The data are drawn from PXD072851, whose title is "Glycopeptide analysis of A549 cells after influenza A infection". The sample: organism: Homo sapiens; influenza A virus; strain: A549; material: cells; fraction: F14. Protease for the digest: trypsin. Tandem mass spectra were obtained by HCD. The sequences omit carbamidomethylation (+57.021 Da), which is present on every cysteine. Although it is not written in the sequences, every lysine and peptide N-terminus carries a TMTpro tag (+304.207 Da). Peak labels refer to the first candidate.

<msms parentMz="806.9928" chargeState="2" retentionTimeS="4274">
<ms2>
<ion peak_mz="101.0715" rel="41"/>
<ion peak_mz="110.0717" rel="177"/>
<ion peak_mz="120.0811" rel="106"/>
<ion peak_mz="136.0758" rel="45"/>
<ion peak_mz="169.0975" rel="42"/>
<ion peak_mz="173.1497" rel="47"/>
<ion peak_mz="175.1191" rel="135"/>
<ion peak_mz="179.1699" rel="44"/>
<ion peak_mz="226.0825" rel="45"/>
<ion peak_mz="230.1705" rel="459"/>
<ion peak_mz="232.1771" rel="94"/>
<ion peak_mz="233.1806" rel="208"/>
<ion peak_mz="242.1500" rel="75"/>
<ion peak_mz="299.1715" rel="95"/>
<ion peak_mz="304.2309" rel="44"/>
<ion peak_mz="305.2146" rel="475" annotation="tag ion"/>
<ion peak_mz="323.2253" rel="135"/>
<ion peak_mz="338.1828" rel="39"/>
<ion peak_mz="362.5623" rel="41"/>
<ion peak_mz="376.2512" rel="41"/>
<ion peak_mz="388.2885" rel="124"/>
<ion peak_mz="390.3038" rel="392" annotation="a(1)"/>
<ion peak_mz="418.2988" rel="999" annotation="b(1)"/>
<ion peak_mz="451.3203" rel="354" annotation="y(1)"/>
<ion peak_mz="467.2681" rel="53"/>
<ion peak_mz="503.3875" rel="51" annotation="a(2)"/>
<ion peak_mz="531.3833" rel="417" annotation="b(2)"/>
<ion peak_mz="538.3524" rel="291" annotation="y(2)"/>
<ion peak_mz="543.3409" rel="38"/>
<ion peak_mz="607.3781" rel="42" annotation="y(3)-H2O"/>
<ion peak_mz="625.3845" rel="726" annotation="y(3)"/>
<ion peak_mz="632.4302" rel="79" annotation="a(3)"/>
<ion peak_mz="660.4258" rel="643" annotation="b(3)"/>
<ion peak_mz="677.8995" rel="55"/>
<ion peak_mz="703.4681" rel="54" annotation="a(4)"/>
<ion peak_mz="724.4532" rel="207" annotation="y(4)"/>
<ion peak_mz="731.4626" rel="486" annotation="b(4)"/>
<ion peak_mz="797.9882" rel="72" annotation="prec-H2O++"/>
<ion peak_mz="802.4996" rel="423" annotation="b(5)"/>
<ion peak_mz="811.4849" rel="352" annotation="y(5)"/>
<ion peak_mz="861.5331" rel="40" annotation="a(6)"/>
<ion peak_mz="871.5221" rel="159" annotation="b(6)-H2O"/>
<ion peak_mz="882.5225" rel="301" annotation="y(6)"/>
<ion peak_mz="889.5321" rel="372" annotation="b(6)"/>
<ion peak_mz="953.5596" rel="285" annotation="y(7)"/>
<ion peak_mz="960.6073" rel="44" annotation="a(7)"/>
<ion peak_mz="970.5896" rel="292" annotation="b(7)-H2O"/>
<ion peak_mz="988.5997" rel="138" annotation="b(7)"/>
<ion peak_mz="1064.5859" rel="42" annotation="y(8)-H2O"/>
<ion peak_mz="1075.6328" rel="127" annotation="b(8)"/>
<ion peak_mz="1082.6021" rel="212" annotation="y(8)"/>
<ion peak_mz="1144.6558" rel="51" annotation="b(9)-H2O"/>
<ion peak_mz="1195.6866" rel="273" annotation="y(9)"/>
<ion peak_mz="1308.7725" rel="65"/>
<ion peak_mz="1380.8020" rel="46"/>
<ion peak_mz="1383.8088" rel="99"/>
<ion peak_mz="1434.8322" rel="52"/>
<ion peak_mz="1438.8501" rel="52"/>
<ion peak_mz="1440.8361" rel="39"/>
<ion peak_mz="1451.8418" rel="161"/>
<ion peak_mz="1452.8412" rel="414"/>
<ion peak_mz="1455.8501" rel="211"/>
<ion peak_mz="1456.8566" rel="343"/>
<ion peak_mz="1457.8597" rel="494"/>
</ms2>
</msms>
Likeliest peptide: LLEAASVSSK (prob. 0.99)
Modified residues: only the fixed ones
Calculated mass: 1611.9693 Da
Backbone bonds with an ion: 9 of 9
Observed mass: 1611.971 Da
Stretches of unproven order: none